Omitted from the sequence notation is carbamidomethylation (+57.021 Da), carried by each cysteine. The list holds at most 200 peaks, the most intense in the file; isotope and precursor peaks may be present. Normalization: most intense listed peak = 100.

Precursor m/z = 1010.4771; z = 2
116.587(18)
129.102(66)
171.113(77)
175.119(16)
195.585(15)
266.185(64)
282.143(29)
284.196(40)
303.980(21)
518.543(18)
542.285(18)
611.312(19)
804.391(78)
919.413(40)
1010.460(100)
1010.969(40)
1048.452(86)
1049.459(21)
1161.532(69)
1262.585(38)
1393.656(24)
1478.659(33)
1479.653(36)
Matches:
1) [+42.0106]-KIEESETIEDSSNQAAAR: firm
Chemical formula: C81H134N24O36
Theoretical neutral mass: 2018.9393 Da
Precursor error: +0.2 ppm
Matched intensity: 66%
From protein: Oxidation resistance protein 1 (OXR1, Q8N573)
Protein positions: 633-650
Taxon: Homo sapiens
Measured neutral mass: 2018.940 Da
Residues whose order the peaks leave open: S5-E6, S11-A17
Ions assigned: [(171.113, "b1"), (175.119, "y1"), (266.185, "b2-H2O"), (284.196, "b2"), (542.285, "b4"), (611.312, "b5-H2O"), (804.391, "y8"), (919.413, "y9"), (1048.452, "y10"), (1049.459, "y10 M+1"), (1161.532, "y11"), (1262.585, "y12"), (1478.659, "y14"), (1479.653, "y14 M+1")]

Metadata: Organism(s): Homo sapiens. The sample: run type: fraction series; material: post-mortem brain tissue; clinical group: dementia; fraction: ERLIC fraction 15. Digested with trypsin. Acquired with HCD fragmentation.